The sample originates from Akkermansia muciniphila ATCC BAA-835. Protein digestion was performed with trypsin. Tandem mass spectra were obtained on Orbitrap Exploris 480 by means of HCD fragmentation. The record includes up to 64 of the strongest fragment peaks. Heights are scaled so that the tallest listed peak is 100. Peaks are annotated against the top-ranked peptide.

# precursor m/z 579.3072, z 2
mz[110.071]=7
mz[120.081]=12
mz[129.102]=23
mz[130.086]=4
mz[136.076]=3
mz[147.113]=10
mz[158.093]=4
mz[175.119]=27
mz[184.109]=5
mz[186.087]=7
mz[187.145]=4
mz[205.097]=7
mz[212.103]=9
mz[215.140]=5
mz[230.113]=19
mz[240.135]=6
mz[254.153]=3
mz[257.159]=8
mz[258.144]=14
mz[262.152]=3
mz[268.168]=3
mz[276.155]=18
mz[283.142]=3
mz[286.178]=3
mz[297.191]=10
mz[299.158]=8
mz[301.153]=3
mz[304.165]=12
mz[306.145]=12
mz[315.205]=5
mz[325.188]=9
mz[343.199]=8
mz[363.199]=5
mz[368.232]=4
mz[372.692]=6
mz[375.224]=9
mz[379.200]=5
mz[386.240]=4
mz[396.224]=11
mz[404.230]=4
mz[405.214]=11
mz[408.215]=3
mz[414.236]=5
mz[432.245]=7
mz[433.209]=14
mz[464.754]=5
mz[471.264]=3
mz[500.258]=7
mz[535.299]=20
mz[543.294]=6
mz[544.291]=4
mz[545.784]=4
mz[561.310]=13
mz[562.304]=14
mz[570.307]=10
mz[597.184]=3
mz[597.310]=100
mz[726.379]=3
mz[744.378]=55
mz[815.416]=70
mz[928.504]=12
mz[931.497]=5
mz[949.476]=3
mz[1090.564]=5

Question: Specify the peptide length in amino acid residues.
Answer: 11 residues in total.

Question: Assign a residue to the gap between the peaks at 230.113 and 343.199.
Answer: The difference is 113.086, which corresponds to leucine or isoleucine (L/I), residue mass 113.084.

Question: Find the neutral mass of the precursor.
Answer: (m/z − 1.00728) × 2 = 1156.600 Da.

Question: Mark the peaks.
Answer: y1 +R at 175.119; y2 +S at 262.152; y3 +T at 363.199; y4 +H at 500.258; y5 +P at 597.310; y5++ at 299.158; y6 +F at 744.378; y6++ at 372.692; y7 +A at 815.416; y7++ at 408.215; y8 +L at 928.504; y8++ at 464.754; b3 +AGT at 230.113; b4 +L at 343.199; b5 +A at 414.236; b6 +F at 561.310; y1-NH3 at 158.093; y6-H2O at 726.379; b3-H2O at 212.103; b4-H2O at 325.188; b5-H2O at 396.224; b6-H2O at 543.294; a4 at 315.205; a5 at 386.240; precursor-H2O++ at 570.307; internal TL-CO at 187.145; internal TL at 215.140; internal TLA-H2O at 268.168; internal TLA at 286.178; imm H at 110.071; imm F at 120.081

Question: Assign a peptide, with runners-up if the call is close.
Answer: {"AGTLAFPHTSR": "99%"}

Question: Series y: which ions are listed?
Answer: y1, y2, y3, y4, y5, y6, y7 and y8.

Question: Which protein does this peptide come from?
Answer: CBM6 domain-containing protein (Amuc_1437, B2UKY6), residues 653 to 663.

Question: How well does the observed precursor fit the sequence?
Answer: Calc. m/z 579.3067, error +0.8 ppm.

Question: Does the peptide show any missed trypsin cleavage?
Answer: None were missed.